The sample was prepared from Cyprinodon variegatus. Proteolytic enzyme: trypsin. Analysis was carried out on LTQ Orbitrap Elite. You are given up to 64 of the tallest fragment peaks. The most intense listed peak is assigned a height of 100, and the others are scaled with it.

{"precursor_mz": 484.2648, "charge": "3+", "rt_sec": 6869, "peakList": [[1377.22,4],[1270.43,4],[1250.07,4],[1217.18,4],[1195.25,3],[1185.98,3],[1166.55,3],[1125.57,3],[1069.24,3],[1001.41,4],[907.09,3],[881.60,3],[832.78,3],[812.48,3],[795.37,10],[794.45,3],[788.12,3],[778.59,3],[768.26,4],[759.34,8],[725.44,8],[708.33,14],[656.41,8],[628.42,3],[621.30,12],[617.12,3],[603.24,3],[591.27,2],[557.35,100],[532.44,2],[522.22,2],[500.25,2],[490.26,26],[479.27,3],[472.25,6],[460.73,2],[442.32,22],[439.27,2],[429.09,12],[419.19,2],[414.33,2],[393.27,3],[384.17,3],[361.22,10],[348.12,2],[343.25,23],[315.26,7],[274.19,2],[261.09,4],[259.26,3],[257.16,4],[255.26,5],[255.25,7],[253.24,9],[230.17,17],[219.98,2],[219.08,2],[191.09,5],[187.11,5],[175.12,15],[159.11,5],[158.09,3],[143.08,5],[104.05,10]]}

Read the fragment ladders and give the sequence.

Neutral precursor mass: 1449.773 Da, from m/z 484.2648 at charge 3+.

Stepping through the y ions from the C-terminus, beginning from water plus a proton (19.018):
y1 175.12: +156.10 = R
y2 274.19: +99.07 = V
y3 361.22: +87.03 = S
y4 490.26: +129.04 = E
y5 621.30: +131.04 = M
y6 708.33: +87.03 = S
y7 795.37: +87.04 = S
How far from the last y ion to MH+? 655.41 = an unresolved gap

b ladder from the N-terminus, baseline proton = 1.007:
b1 343.25: +342.24 = L/I with the terminal +229.16
b2 442.32: +99.07 = V
b3 557.35: +115.03 = D
b4 656.41: +99.06 = V

We match the spectrum to [+229.1629]-IVDVSSMESVR, calculated mass 1449.770 Da. The ladders do not distinguish L from I.

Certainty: 99%
Identified fragments: 104.05 (imm. M), 158.09 (y1-NH3), 159.11 (int(VS-CO)), 175.12 (y1), 187.11 (int(VS)), 191.09 (int(SM-CO)), 219.08 (int(SM)), 230.17 (whole tag), 257.16 (y2-NH3), 261.09 (int(ME)), 274.19 (y2), 315.26 (a1), 343.25 (b1), 348.12 (int(SME)), 361.22 (y3), 414.33 (a2), 442.32 (b2), 472.25 (y4-H2O), 490.26 (y4), 557.35 (b3), 621.30 (y5), 628.42 (a4), 656.41 (b4), 708.33 (y6), 725.44 (b5-H2O), 795.37 (y7), 812.48 (b6-H2O)